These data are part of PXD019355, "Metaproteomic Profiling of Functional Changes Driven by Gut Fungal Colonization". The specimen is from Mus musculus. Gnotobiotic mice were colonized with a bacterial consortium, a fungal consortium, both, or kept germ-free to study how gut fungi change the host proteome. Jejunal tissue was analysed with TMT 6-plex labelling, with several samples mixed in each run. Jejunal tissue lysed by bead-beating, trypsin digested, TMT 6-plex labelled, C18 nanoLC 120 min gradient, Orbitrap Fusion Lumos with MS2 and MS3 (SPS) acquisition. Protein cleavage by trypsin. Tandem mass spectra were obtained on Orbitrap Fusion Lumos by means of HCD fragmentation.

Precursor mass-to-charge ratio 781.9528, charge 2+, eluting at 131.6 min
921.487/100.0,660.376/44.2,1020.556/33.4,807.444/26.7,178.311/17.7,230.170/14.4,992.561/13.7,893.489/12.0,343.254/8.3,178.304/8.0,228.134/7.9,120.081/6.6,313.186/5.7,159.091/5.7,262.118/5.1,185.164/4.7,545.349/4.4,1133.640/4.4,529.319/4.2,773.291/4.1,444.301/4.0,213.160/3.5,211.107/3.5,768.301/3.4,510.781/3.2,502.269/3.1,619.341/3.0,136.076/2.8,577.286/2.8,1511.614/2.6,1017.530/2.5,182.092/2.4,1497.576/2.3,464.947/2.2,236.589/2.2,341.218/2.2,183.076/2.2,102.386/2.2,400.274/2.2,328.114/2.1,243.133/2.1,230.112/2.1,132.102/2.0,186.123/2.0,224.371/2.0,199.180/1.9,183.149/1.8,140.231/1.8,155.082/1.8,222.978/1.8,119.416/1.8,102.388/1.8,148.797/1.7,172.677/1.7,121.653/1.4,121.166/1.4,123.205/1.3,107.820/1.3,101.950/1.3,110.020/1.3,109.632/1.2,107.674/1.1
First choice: [+229.1629]-LTTDFNVIVQAL
P(correct): 99%
Mods: a TMT 6/10/11-plex tag on the N-terminus; Chemical formula: C69[13C]4H120N15[15N]O21; Calculated mass: 1561.8918 Da; Error: -0.5 ppm; Share of listed intensity explained: 72%; From protein: Lupus La protein homolog (Ssb, P32067); Position in protein: 61-72; Termini: one end was not made by the enzyme
Matched peaks:
  120.08 imm(F)
  132.10 y1
  185.16 int(VI-CO)
  213.16 int(VI)
  228.13 int(VQ)
  230.17 intact tag
  262.12 int(FN)
  313.19 y3-H2O
  341.22 int(IVQ)
  343.25 b1
  444.30 b2
  545.35 b3
  660.38 b4
  807.44 b5
  893.49 a6
  921.49 b6
  992.56 a7
  1020.56 b7
  1133.64 b8